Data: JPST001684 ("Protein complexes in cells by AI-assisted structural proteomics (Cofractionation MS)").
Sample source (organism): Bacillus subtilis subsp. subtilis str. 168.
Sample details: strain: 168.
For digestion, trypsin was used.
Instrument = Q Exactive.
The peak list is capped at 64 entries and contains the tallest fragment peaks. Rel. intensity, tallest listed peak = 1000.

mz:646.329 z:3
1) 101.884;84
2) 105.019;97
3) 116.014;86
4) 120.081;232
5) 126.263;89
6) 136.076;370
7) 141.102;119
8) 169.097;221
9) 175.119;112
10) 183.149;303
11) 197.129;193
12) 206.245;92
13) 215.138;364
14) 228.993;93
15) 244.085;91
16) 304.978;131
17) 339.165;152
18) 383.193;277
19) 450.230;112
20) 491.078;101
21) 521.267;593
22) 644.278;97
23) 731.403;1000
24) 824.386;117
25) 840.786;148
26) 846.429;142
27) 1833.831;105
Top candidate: LTEM(+15.99)GIYPAVDPLASTSR
Certainty: 90%
Alternatives: none close
Modified residues: oxidation on M4
Elemental formula: C84H137N21O29S
Intensity explained: 66%
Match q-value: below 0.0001
Marked peaks:
1) 101.884;84 ?
2) 105.019;97 ?
3) 116.014;86 ?
4) 120.081;232 ?
5) 126.263;89 ?
6) 136.076;370 Imm-Y
7) 141.102;119 internal-PA-28
8) 169.097;221 internal-PA
9) 175.119;112 y1
10) 183.149;303 ?
11) 197.129;193 b2-18
12) 206.245;92 ?
13) 215.138;364 b2
14) 228.993;93 ?
15) 244.085;91 ?
16) 304.978;131 ?
17) 339.165;152 ?
18) 383.193;277 internal-PAVD
19) 450.230;112 y4
20) 491.078;101 ?
21) 521.267;593 y5
22) 644.278;97 ?
23) 731.403;1000 y7
24) 824.386;117 b7
25) 840.786;148 ?
26) 846.429;142 y8
27) 1833.831;105 ?